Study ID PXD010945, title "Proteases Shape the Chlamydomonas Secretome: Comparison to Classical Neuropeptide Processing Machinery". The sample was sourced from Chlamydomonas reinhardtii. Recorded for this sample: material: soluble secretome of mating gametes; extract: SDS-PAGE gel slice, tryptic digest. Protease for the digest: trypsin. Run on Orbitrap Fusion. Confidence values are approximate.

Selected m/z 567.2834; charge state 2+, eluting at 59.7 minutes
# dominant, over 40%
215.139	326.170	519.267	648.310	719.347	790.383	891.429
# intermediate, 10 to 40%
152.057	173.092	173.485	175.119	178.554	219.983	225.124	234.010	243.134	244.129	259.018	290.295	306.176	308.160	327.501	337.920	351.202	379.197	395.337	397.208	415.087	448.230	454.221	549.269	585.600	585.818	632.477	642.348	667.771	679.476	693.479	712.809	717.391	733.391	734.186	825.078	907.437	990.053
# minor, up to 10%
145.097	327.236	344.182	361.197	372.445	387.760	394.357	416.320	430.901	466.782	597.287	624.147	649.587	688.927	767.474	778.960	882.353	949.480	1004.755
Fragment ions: internal-TA-CO 145.10, internal-TA 173.09, y1 175.12, a2 215.14, b2-H2O 225.12, b2 243.13, internal-TAA 244.13, b3-H2O 326.17, b3 344.18, y2 361.20, b4-H2O 397.21, y3 448.23, y4 519.27, b6-H2O 597.29, y5 648.31, y6 719.35, y7 790.38, y8 891.43
Possible peptides:
1. ELTAAEASWR - very strong
Calculated monoisotopic mass: 1132.5513 Da | Precursor mass error: +0.8 ppm | Share of listed intensity explained: 53% | Observed mass: 1132.552 Da | Residues whose order the peaks leave open: E1-L2